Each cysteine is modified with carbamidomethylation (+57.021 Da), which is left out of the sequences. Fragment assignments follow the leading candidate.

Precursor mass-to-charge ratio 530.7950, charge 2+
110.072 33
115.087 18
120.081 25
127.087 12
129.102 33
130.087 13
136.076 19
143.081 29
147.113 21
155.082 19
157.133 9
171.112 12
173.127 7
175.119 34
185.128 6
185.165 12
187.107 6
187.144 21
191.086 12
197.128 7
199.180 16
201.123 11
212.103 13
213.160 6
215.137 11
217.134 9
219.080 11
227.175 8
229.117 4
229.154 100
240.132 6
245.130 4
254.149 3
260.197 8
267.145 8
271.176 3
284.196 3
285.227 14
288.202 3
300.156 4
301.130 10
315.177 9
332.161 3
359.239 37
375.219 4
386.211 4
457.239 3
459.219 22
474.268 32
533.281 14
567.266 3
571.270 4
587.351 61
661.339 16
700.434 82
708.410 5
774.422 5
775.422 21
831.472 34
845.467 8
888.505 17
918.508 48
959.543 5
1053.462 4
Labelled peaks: y1 = 175.119 | y2 = 288.202 | y3 = 359.239 | y4 = 474.268 | y5 = 587.351 | y6 = 700.434 | y7 = 831.472 | y8 = 918.508 | b2 = 143.081 | y2-NH3 = 271.176 | y4-NH3 = 457.239 | b3-H2O = 212.103 | a2 = 115.087 | int IDA = 300.156 | int SML = 332.161
Sequence: AASMLIDAIR (99%)
Modifications: none
Molecular formula: C45H81N13O14S
Calculated monoisotopic mass: 1059.5747 Da
Error: +0.7 ppm
Intensity explained: 39%
From protein: Pyruvate carboxylase (412876, A0A7M7H120)
Neutral mass: 1059.575 Da
Residues whose order the peaks leave open: none

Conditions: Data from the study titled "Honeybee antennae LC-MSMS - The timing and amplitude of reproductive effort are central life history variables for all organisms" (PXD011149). This sample is of Apis mellifera origin. The study asks why honey bees selected for royal jelly production raise far more queens, focusing on sensory differences in nurse bees. Antennal proteomes of nurse bees from unselected Italian bees and royal jelly bees (3 colonies each) were compared by label-free quantification. Proteolysis was carried out with trypsin. Measurements were performed with Q Exactive as the instrument.